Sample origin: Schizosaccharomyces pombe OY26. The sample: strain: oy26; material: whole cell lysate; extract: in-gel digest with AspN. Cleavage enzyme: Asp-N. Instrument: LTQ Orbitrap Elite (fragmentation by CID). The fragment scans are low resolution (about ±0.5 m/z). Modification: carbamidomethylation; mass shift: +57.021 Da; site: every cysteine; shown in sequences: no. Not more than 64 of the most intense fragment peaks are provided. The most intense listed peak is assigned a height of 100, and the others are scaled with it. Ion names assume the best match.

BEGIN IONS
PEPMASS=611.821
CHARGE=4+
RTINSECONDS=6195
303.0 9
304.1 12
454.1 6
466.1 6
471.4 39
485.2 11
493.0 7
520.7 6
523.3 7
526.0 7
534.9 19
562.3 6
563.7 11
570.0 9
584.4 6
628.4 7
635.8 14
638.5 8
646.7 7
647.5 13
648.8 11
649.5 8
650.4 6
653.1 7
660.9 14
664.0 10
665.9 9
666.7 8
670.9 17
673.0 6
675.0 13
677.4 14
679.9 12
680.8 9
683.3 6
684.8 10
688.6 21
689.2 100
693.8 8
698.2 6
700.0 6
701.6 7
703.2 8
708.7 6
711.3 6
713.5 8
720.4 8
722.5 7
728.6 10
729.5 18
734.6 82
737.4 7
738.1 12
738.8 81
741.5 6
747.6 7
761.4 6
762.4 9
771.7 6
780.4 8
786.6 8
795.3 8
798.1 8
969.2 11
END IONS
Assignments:
m/z 523.3: y(5)
m/z 737.4: y(7) +TL
m/z 660.9: y(12)++
m/z 689.2: y(13)++ +G
m/z 738.8: y(14)++ +V
m/z 795.3: y(15)++ +I
m/z 734.6: y(19)+++
m/z 969.2: b(7)
m/z 485.2: b(7)++
m/z 534.9: b(8)++ +V
m/z 741.5: b(12)++
m/z 798.1: b(13)++ +L
m/z 720.4: y(7)-NH3
Interpretation: DQCEHWIVGVTRLITLSKSTT (very strong)
Chemical formula: C106H174N30O34S
Calculated mass: 2443.2529 Da
Precursor neutral mass: 2443.255 Da
Residues the ladder does not order: D1-Q2, C3-W6, V10-R12, T15-L16, S17-T21